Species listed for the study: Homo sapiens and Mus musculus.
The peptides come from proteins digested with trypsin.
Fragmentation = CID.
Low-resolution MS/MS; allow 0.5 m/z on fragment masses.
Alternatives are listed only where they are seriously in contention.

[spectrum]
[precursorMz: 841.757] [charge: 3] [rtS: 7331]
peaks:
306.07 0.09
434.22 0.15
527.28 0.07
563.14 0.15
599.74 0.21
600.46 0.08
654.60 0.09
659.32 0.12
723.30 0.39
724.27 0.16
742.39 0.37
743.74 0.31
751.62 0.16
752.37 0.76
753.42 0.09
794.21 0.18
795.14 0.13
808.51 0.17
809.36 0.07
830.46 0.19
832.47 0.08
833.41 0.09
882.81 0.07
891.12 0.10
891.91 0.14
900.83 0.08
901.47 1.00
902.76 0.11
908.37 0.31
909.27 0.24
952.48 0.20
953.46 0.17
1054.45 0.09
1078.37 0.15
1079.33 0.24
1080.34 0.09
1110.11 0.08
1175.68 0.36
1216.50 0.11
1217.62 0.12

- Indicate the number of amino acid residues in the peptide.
  The peptide is 20 residues long.

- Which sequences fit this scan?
  [+229.1629]-AAQLEPITYTQGLNAC[+57.0215]EQMR
How sure: 99%

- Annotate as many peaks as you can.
  306.07 -> y2, 434.22 -> y3, 527.28 -> b8++, 563.14 -> y4, 654.60 -> y11++, 659.32 -> b10++, 723.30 -> y5, 724.27 -> y5 isotope, 742.39 -> b5, 752.37 -> b12++, 794.21 -> y6, 808.51 -> b13++, 891.91 -> y15++ or b15-H2O++, 901.47 -> b15++, 908.37 -> y7, 952.48 -> b7, 1078.37 -> y9, 1216.50 -> b9

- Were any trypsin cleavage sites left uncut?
  No site was missed.